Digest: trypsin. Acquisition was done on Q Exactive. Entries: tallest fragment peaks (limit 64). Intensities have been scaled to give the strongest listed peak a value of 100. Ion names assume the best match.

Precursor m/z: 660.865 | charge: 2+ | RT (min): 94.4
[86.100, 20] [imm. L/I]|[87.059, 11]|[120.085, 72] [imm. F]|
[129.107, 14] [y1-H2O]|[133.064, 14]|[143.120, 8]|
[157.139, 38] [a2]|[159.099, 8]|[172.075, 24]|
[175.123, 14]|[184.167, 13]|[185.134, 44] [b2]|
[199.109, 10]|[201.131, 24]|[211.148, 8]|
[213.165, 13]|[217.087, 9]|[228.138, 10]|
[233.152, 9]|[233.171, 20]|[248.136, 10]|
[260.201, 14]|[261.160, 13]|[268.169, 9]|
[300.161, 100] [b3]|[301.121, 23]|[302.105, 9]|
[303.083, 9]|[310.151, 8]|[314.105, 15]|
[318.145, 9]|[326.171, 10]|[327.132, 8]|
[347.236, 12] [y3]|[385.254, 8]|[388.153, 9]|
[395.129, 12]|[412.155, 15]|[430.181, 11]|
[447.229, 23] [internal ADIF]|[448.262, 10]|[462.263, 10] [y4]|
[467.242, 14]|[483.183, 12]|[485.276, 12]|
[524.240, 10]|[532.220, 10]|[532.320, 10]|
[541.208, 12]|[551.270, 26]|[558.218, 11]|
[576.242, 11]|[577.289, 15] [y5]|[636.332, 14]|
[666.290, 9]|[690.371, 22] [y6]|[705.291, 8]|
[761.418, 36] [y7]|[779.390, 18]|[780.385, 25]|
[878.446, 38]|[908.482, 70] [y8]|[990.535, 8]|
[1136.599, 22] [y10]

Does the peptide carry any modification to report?
No, none.

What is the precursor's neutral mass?
With 1.00728 as the proton mass, (m/z − 1.00728) × 2 = 1319.715 Da.

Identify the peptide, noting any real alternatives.
LADIFALDDTVK
Chance of being right: 99%

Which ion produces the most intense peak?
m/z 300.161, ion b3, the first 3 residues (LAD), charge 1+.

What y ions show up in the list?
y3, y4, y5, y6, y7, y8 and y10.

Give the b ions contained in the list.
b2 and b3.